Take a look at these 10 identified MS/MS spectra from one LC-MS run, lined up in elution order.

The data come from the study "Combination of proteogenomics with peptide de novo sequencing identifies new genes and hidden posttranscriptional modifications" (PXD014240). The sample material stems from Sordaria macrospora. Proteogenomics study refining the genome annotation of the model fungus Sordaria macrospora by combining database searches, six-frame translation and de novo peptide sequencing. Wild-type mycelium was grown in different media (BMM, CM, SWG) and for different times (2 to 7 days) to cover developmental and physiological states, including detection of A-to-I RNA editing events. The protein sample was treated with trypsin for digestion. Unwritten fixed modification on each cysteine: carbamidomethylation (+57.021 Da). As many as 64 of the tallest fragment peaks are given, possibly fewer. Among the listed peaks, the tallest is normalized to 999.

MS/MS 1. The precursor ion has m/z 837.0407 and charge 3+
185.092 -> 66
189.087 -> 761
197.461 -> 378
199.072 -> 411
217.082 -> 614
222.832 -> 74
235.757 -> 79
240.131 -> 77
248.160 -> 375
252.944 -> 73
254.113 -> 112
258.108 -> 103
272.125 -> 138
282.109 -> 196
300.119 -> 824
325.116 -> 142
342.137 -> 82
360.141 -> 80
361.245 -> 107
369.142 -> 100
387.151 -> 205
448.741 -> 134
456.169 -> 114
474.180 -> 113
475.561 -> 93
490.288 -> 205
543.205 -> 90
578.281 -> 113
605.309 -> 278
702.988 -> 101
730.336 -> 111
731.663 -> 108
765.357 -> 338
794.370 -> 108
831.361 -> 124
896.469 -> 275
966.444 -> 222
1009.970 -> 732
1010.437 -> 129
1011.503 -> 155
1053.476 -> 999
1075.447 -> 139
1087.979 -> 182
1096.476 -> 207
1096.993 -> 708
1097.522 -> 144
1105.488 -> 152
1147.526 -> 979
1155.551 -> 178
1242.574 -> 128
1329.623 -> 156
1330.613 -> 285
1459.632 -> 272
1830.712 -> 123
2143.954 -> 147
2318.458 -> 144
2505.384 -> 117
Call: DTTSSSSEQKESSGSDYKDEITK
Assignment confidence: 99%
Error: +0.6 ppm
Protein match: Uncharacterized protein (SMACR_05899, A0A8S8ZU42)
Species: Sordaria macrospora
Fragment assignments: {"189.09": "a2", "199.07": "b2-H2O", "217.08": "b2", "248.16": "y2", "258.11": "int EQ", "300.12": "b3-H2O", "361.25": "y3", "387.15": "b4-H2O", "448.74": "y7²⁺", "474.18": "b5-H2O", "490.29": "y4", "578.28": "y10²⁺", "605.31": "y5", "831.36": "p-NH3³⁺", "896.47": "y7", "1010.44": "b19²⁺", "1011.50": "y8", "1087.98": "y20-NH3²⁺", "1096.48": "y20²⁺", "1155.55": "y10", "1242.57": "y11", "1329.62": "y12"}

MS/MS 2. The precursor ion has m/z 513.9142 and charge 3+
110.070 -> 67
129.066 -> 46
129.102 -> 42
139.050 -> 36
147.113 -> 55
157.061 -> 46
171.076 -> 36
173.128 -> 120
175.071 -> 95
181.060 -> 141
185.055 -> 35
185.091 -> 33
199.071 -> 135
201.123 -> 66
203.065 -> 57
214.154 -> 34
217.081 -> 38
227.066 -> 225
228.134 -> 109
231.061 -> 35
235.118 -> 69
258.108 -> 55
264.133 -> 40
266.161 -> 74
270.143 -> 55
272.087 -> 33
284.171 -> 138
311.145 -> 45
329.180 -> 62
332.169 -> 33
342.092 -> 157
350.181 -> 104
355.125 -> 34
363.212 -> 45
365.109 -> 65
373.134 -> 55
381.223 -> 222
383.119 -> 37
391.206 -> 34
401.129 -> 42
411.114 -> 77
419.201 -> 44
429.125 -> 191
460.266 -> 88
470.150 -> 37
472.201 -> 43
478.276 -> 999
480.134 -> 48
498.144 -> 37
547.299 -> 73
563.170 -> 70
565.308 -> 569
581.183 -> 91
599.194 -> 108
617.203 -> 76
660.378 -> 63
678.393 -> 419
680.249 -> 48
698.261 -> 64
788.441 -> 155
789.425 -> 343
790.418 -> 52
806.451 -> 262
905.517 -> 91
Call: EDDSSTVQLSPPHK
Assignment confidence: 99%
Error: -0.3 ppm
Protein match: AMP-activated protein kinase glycogen-binding domain-containing protein (SMACR_07073, A0A8S8ZLW7)
Species: Sordaria macrospora
Fragment assignments: {"110.07": "imm. H", "129.10": "y1-H2O", "147.11": "y1", "157.06": "int SS-H2O", "173.13": "int TV-CO", "175.07": "int SS", "185.06": "int DS-H2O", "185.09": "int SP", "201.12": "int TV", "203.07": "int DS", "217.08": "a2", "227.07": "b2-H2O", "228.13": "int VQ", "231.06": "int DD", "235.12": "int PH", "266.16": "y2-H2O", "284.17": "y2", "329.18": "int TVQ", "332.17": "int PPH", "342.09": "b3-H2O", "363.21": "y3-H2O", "381.22": "y3", "419.20": "int SPPH", "429.13": "b4-H2O", "460.27": "y4-H2O", "478.28": "y4", "547.30": "y10²⁺", "565.31": "y5", "617.20": "b6-H2O", "660.38": "y6-H2O", "678.39": "y6", "788.44": "y7-H2O", "789.43": "y7-NH3", "806.45": "y7", "905.52": "y8"}

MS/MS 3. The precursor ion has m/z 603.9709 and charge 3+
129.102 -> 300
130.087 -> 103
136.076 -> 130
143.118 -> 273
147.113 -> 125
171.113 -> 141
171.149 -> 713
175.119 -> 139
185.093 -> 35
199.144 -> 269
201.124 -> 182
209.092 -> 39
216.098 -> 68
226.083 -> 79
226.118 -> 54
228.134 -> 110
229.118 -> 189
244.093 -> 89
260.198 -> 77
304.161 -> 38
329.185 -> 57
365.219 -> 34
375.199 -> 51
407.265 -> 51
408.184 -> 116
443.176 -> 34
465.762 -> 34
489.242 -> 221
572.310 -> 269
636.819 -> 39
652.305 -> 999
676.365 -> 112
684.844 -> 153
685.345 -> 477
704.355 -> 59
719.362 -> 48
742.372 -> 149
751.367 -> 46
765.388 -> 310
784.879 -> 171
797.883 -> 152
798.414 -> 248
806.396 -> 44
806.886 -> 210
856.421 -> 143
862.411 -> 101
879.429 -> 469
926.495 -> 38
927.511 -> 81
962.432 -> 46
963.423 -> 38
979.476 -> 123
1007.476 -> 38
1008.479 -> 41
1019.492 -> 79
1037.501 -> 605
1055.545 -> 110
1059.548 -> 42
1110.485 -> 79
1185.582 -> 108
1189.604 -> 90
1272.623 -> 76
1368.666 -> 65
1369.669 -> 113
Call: VVENPSEEKGNGYFIK
Assignment confidence: 99%
Error: -2.0 ppm
Protein match: phenylalanine--tRNA ligase (SMACR_05125, A0A8S8ZUV8)
Species: Sordaria macrospora
Fragment assignments: {"129.10": "y1-H2O", "130.09": "y1-NH3", "136.08": "imm. Y", "147.11": "y1", "171.15": "a2", "199.14": "b2", "260.20": "y2", "407.27": "y3", "443.18": "int PSEE", "684.84": "y12²⁺", "797.88": "y14-NH3²⁺", "798.41": "y7", "806.40": "y14²⁺", "926.50": "y8", "1055.55": "y9", "1368.67": "y12"}

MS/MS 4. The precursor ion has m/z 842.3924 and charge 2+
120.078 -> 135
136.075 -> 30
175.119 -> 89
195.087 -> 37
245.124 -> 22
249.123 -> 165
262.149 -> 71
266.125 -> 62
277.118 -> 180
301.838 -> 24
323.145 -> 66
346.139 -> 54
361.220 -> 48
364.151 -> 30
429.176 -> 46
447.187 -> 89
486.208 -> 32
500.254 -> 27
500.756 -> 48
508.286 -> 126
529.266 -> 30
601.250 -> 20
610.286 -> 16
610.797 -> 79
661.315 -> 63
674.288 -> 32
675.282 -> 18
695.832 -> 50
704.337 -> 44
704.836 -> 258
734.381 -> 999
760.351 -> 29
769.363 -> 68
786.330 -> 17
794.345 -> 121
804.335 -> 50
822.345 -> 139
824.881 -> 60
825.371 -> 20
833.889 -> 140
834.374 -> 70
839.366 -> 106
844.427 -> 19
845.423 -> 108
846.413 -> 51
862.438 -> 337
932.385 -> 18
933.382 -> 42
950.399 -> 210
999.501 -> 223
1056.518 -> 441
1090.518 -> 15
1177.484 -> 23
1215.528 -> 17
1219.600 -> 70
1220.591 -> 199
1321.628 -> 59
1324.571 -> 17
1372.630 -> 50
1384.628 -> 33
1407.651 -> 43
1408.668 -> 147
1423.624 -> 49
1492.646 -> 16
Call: FESTYGHQPEFVSR
Assignment confidence: 99%
Error: +0.8 ppm
Protein match: Galactokinase (SMACR_03772, A0A8S8ZGU7)
Species: Sordaria macrospora
Fragment assignments: {"120.08": "imm. F", "136.08": "imm. Y", "175.12": "y1", "195.09": "int GH", "245.12": "y2-NH3", "249.12": "a2", "262.15": "y2", "266.13": "int HQ", "277.12": "b2", "323.15": "int GHQ", "346.14": "b3-H2O", "361.22": "y3", "364.15": "b3", "447.19": "b4-H2O", "486.21": "int YGHQ", "500.25": "y8²⁺", "508.29": "y4", "704.34": "y12²⁺", "734.38": "y6", "760.35": "y13-NH3²⁺", "794.35": "a7", "804.34": "b7-H2O", "822.35": "b7", "844.43": "y7-H2O", "845.42": "y7-NH3", "862.44": "y7", "932.39": "b8-H2O", "933.38": "b8-NH3", "950.40": "b8", "999.50": "y8", "1056.52": "y9", "1407.65": "y12", "1492.65": "b13-NH3"}

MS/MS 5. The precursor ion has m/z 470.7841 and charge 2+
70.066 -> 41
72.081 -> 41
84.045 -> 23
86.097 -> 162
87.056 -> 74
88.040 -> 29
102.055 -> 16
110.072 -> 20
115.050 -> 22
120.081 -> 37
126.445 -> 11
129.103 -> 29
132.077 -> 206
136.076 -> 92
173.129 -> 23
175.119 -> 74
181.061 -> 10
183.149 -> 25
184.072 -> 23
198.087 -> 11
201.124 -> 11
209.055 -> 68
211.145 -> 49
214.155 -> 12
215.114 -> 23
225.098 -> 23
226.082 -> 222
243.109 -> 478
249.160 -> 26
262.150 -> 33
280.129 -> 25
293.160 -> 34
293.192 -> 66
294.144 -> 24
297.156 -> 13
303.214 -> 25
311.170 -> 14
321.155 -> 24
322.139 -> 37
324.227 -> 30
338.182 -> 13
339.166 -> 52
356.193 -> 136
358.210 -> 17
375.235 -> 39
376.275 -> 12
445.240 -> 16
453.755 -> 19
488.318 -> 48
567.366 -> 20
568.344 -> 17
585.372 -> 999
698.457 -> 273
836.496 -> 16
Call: NQLPLISR
Assignment confidence: 99%
Error: +3.7 ppm
Protein match: Uncharacterized protein (SMACR_01511, A0A8S8ZJU7)
Species: Sordaria macrospora
Fragment assignments: {"70.07": "imm. P", "84.05": "imm. Q-NH3", "86.10": "imm. L/I", "87.06": "a1", "173.13": "int IS-CO", "175.12": "y1", "183.15": "int LP-CO", "201.12": "int IS", "211.15": "int LP", "215.11": "a2", "225.10": "b2-H2O", "226.08": "b2-NH3", "243.11": "b2", "262.15": "y2", "293.19": "y5²⁺", "324.23": "int LPL", "338.18": "b3-H2O", "339.17": "b3-NH3", "356.19": "b3", "358.21": "y3-NH3", "375.24": "y3", "488.32": "y4", "567.37": "y5-H2O", "568.34": "y5-NH3", "585.37": "y5", "698.46": "y6"}

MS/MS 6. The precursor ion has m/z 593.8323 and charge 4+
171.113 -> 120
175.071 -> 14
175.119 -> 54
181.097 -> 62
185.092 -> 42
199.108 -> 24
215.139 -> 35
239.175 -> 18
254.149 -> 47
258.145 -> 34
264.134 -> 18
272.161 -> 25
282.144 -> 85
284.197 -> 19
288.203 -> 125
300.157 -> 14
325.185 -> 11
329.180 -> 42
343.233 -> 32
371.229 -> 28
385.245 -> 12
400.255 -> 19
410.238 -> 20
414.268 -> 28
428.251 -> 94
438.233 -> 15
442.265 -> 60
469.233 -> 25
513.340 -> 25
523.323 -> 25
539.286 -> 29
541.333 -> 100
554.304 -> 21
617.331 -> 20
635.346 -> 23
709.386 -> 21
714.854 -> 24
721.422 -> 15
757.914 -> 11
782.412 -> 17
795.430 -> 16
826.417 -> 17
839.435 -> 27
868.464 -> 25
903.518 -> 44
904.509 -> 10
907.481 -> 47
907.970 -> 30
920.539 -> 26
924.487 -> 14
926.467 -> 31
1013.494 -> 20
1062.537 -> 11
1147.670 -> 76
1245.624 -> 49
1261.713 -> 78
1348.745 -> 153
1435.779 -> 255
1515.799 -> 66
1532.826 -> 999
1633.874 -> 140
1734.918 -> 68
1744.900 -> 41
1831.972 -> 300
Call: VAITGVPTTPSSNGAVPLRHELR
Assignment confidence: 99%
Error: +1.2 ppm
Protein match: tyrosinase (SMACR_01459, A0A8S8ZTB1)
Species: Sordaria macrospora
Fragment assignments: {"171.11": "b2", "175.07": "int SS", "175.12": "y1", "181.10": "int PT-H2O", "185.09": "int PS", "199.11": "int PT", "215.14": "int IT", "254.15": "int GVP", "258.15": "int TGV", "272.16": "int ITG", "282.14": "int PTT-H2O", "284.20": "b3", "288.20": "y2", "300.16": "int PTT", "325.19": "int GAVP", "371.23": "int ITGV", "385.25": "b4", "414.27": "a5", "442.27": "b5", "513.34": "a6", "523.32": "b6-H2O", "541.33": "b6", "554.30": "y4", "709.39": "y13-H2O²⁺", "721.42": "b8-H2O", "757.91": "y14-H2O²⁺", "903.52": "y7-NH3", "907.48": "y17-H2O²⁺", "907.97": "y17-NH3²⁺", "920.54": "y7", "1147.67": "y10", "1261.71": "y11", "1348.75": "y12", "1435.78": "y13", "1515.80": "y14-NH3", "1532.83": "y14", "1633.87": "y15", "1734.92": "y16", "1831.97": "y17"}

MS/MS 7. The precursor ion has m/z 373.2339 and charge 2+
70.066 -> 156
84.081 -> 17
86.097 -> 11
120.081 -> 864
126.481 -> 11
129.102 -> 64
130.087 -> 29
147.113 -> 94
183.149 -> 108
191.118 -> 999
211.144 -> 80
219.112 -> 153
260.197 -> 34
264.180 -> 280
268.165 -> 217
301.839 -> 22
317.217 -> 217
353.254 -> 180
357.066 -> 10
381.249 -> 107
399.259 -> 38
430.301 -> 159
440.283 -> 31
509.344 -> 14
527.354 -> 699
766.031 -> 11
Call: AFPLGLK
Assignment confidence: 99%
Error: -0.2 ppm
Protein match: WSC domain-containing protein (SMACR_06718, A0A8S8ZFI5)
Species: Sordaria macrospora
Fragment assignments: {"70.07": "imm. P", "84.08": "imm. K-NH3", "86.10": "imm. L/I", "120.08": "imm. F", "129.10": "y1-H2O", "130.09": "y1-NH3", "147.11": "y1", "183.15": "int PL-CO", "191.12": "a2", "211.14": "int PL", "219.11": "b2", "260.20": "y2", "264.18": "y5²⁺", "268.17": "int PLG", "317.22": "y3", "381.25": "int PLGL", "430.30": "y4", "527.35": "y5"}

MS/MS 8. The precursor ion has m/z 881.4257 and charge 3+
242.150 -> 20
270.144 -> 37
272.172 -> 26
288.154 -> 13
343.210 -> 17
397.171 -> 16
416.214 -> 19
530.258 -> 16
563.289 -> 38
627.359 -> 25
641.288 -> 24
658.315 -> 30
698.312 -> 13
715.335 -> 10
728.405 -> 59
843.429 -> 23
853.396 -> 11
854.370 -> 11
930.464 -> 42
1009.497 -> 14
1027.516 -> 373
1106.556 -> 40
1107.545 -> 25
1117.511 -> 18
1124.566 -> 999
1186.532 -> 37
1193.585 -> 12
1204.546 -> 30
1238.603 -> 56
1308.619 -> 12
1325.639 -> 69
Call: SSLQNQGSSLDSLSNPPSDTLGNAPR
Assignment confidence: 99%
Error: -1.0 ppm
Protein match: PPM-type phosphatase domain-containing protein (SMACR_07230, A0A8S8ZS67)
Species: Sordaria macrospora
Fragment assignments: {"242.15": "int LQ", "270.14": "b3-H2O", "272.17": "y2", "288.15": "b3", "343.21": "y3", "397.17": "int PPSD", "416.21": "b4", "530.26": "b5", "627.36": "y6", "641.29": "b6-NH3", "658.32": "b6", "698.31": "b7-NH3", "715.34": "b7", "728.41": "y7", "843.43": "y8", "930.46": "y9", "1009.50": "y10-H2O", "1027.52": "y10", "1106.56": "y11-H2O", "1107.55": "y11-NH3", "1117.51": "b11", "1124.57": "y11", "1186.53": "b12-H2O", "1204.55": "b12", "1238.60": "y12", "1308.62": "y13-NH3", "1325.64": "y13"}

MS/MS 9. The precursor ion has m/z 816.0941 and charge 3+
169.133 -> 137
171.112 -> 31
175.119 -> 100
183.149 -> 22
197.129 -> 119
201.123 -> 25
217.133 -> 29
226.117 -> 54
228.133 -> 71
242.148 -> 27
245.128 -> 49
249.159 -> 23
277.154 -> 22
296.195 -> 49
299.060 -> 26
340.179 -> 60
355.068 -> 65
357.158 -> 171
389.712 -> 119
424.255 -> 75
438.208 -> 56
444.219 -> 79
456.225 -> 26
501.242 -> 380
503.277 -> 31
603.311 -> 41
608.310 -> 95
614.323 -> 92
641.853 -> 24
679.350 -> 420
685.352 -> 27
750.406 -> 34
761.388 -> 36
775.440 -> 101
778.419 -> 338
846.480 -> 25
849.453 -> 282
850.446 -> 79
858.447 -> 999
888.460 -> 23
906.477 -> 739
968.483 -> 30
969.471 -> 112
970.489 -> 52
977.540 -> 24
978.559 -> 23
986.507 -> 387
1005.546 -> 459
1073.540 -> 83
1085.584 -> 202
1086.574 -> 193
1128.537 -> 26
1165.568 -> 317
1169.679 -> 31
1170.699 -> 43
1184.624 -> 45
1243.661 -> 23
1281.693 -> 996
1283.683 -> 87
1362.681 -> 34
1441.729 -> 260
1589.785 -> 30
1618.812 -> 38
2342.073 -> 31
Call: HSNVVAAVAGVCPVVQPFIGPGDR
Assignment confidence: 99%
Error: +0.7 ppm
Protein match: AMP-dependent synthetase/ligase domain-containing protein (SMACR_01764, A0A8S9A0U6)
Species: Sordaria macrospora
Fragment assignments: {"169.13": "int PV-CO", "171.11": "int VA", "175.12": "y1", "197.13": "int PV", "217.13": "int PF-CO", "226.12": "int QP", "228.13": "int VQ", "242.15": "int VAA", "245.13": "int PF", "296.20": "int PVV", "340.18": "b7²⁺", "357.16": "int VCP", "389.71": "b8²⁺", "424.26": "int PVVQ", "438.21": "b4", "444.22": "y4", "456.23": "int VCPV", "501.24": "y5", "503.28": "b11²⁺", "608.31": "b6", "614.32": "y6", "679.35": "b7", "761.39": "y7", "778.42": "b8", "849.45": "b9", "858.45": "y8", "888.46": "b10-H2O", "906.48": "b10", "968.48": "y9-H2O", "969.47": "y9-NH3", "986.51": "y9", "1005.55": "b11", "1085.58": "y10", "1165.57": "b12", "1184.62": "y11", "1281.69": "y12", "1441.73": "y13"}

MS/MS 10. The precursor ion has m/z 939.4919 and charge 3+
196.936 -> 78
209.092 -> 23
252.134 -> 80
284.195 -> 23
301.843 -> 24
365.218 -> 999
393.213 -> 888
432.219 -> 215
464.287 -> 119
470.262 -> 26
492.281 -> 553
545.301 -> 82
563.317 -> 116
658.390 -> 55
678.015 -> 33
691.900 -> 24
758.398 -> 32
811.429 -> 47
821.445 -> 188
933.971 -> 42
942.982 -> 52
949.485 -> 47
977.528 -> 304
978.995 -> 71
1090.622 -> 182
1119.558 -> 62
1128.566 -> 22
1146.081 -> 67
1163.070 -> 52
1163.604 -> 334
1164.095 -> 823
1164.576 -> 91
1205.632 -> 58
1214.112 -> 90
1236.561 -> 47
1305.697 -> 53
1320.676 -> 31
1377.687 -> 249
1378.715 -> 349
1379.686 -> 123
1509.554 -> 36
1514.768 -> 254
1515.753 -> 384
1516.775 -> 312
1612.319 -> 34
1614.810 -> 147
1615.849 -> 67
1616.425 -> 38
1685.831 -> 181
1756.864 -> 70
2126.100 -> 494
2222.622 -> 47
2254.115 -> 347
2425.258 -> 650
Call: (-17.03)-QPAIVAEGLAQAAVHGDDIGVYLLGAER
Assignment confidence: 99%
Error: +1.2 ppm
Protein match: HypA protein (SMACR_02639, A0A8S9A2Q6)
Species: Sordaria macrospora
Fragment assignments: {"209.09": "b2", "252.13": "a3", "284.20": "int AIV", "365.22": "a4", "393.21": "b4", "432.22": "y4", "464.29": "a5", "492.28": "b5", "545.30": "y5", "563.32": "b6", "658.39": "y6", "821.45": "y7", "933.97": "y18-NH3²⁺", "977.53": "y9", "1090.62": "y10", "1205.63": "y11", "1320.68": "y12", "1377.69": "y13", "1514.77": "y14", "2254.12": "y22", "2425.26": "b25-NH3"}